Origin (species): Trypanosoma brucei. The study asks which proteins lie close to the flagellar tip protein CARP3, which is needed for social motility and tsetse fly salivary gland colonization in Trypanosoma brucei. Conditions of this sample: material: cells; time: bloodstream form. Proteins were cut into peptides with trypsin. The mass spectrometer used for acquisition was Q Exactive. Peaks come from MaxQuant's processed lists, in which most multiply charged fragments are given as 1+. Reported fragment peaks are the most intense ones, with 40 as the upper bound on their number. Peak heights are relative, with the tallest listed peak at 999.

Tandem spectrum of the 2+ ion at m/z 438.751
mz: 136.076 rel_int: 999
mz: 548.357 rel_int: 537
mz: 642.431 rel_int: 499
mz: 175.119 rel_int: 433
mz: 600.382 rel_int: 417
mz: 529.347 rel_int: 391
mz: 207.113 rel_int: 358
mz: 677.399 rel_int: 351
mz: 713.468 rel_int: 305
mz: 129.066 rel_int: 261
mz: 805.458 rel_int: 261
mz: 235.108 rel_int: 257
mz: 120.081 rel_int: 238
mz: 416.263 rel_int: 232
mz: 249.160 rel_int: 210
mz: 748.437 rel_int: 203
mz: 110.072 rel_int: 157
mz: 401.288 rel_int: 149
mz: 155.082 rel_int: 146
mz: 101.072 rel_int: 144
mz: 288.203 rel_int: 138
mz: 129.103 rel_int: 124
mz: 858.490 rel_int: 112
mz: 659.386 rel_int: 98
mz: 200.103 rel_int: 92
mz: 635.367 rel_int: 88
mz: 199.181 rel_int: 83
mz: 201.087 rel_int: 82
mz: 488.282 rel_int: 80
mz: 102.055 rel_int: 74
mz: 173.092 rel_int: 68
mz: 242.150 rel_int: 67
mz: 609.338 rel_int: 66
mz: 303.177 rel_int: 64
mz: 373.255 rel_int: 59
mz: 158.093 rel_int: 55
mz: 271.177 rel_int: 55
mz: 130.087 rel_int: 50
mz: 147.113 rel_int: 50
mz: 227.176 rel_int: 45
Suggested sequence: AGAEFLLR - confident
Modifications: none
Formula: C40H65N11O11
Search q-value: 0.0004
From protein: Lanosterol synthase (Tb07.27E10.490, Q57ZG6)
Taxon: Trypanosoma brucei
Measured neutral mass: 875.487 Da
Residues whose order the peaks leave open: none
Fragment assignments:
m/z 175.12: y1+ +R
m/z 288.20: y2+ +L
m/z 401.29: y3+ +L
m/z 548.36: y4+ +F
m/z 677.40: y5+ +E
m/z 748.44: y6+ +A
m/z 805.46: y7+ +G
m/z 129.07: b2+ +AG
m/z 200.10: b3+ +A
m/z 158.09: y1-NH3+
m/z 271.18: y2-NH3+
m/z 659.39: y5-H2O+
m/z 101.07: a2+
m/z 102.06: imm(E)
m/z 120.08: imm(F)